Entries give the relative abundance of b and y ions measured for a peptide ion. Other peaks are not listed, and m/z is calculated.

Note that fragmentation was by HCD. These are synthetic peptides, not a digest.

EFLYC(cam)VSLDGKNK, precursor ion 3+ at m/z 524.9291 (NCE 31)
	[147.11, 4] = y1
	[223.64, 4] = y4^2
	[261.16, 12] = y2
	[277.12, 15] = b2
	[281.15, 2] = y5^2
	[337.70, 4] = y6^2
	[381.21, 14] = y7^2
	[389.25, 2] = y3
	[390.20, 3] = b3
	[430.75, 16] = y8^2
	[446.27, 21] = y4
	[510.76, 92] = y9^2
	[561.30, 26] = y5
	[592.29, 100] = y10^2
	[648.83, 28] = y11^2
	[674.38, 15] = y6
	[722.37, 2] = y12^2
	[761.42, 59] = y7
	[860.48, 31] = y8
	[1020.51, 12] = y9
	[1183.58, 2] = y10

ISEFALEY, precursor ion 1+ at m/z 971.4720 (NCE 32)
	[182.08, 4] = y1
	[201.12, 25] = b2
	[311.12, 12] = y2
	[330.17, 41] = b3
	[424.21, 6] = y3
	[477.23, 25] = b4
	[548.27, 100] = b5
	[661.36, 8] = b6
	[790.40, 2] = b7

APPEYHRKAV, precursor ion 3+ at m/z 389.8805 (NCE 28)
	[169.10, 8] = b2
	[387.22, 7] = y6^2
	[451.75, 6] = y7^2
	[473.32, 4] = y4
	[490.26, 1] = b8^2
	[500.27, 100] = y8^2
	[548.80, 20] = y9^2
	[610.38, 7] = y5
	[773.44, 16] = y6
	[902.48, 8] = y7
	[999.54, 2] = y8